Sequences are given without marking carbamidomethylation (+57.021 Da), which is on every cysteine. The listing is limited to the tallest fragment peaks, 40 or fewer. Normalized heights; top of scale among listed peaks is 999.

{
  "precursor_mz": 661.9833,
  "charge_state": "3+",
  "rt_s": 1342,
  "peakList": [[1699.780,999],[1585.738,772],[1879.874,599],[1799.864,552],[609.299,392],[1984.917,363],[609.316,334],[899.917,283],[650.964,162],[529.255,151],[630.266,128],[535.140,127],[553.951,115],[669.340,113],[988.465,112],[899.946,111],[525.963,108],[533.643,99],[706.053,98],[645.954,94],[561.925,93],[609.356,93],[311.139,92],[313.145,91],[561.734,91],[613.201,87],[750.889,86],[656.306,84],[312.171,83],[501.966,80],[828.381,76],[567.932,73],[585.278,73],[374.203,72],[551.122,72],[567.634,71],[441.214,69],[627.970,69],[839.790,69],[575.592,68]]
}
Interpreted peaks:
| m/z | ion |
|---|---|
| 441.214 | y3 +HRE |
| 609.316 | y5 +PA |
| 988.465 | y8 +DYT |
| 1585.738 | y13 |
| 1699.780 | y14 +N |
| 899.917 | y15²⁺ +V |
| 656.306 | p-NH3³⁺ |
Possible peptides:
- NAVNPYLHSDYTPAHRE (30%)

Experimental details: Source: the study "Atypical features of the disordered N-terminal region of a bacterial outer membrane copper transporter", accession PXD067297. The sample material stems from Caulobacter vibrioides NA1000. Sample conditions: strain: NA1000; medium: PYE. Digested with trypsin. Acquired on timsTOF Pro.